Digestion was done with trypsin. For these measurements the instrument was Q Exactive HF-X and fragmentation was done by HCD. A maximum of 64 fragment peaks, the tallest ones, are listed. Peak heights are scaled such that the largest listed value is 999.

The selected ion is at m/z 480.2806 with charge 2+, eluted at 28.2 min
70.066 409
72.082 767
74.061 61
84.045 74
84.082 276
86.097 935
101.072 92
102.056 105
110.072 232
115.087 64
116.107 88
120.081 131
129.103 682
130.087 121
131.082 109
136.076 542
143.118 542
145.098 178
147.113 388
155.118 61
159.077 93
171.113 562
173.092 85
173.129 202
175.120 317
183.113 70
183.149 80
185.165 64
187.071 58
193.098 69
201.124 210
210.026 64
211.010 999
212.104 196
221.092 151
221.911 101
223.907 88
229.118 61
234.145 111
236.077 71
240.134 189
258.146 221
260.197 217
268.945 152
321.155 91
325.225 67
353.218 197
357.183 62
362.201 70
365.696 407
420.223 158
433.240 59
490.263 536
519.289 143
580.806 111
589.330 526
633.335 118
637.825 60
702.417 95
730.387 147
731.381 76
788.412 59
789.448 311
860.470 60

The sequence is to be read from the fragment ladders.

The precursor's neutral mass is 958.547 Da, given m/z 480.2806 and charge 2+.

The y series is read from the C-terminus and starts from water plus a proton (19.018):
y1 147.113: +128.095 = K
y2 234.145: +87.032 = S
y3 362.201: +128.056 = Q
y4 433.240: +71.039 = A
y5 490.263: +57.023 = G
y6 589.330: +99.067 = V
y7 702.417: +113.087 = L/I
y8 789.448: +87.031 = S
The last y ion falls 170.11 short of MH+, which corresponds to a gap consistent with A + V, or G + L/I

b ladder (N-terminus first), start = proton (1.007):
b2 171.113: +170.106 = a gap consistent with A + V, or G + L/I
b3 258.146: +87.033 = S

What the steps support is (170.106 Da)SLVGAQSK; they leave the rest open. Mass does not tell L from I, so L stands for either.

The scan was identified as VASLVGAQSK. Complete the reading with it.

170.106 Da is VA, whose residues add up to 170.106.
The peptide's calculated mass is 958.545 Da.

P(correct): 99%
Peaks accounted for: 86.10 L/I immonium | 72.08 V immonium | 129.10 y1-H2O | 171.11 b2 | 143.12 a2 | 490.26 y5 | 589.33 y6 | 147.11 y1 | 789.45 y8 | 84.08 K-NH3 immonium | 258.15 b3 | 201.12 int SL | 173.13 int SL-CO | 353.22 b4-H2O | 240.13 b3-H2O | 130.09 y1-NH3 | 234.15 y2 | 131.08 int AS-CO | 702.42 y7 | 159.08 int AS | 101.07 Q immonium | 84.05 Q-NH3 immonium | 362.20 y3 | 183.11 int SL-H2O | 433.24 y4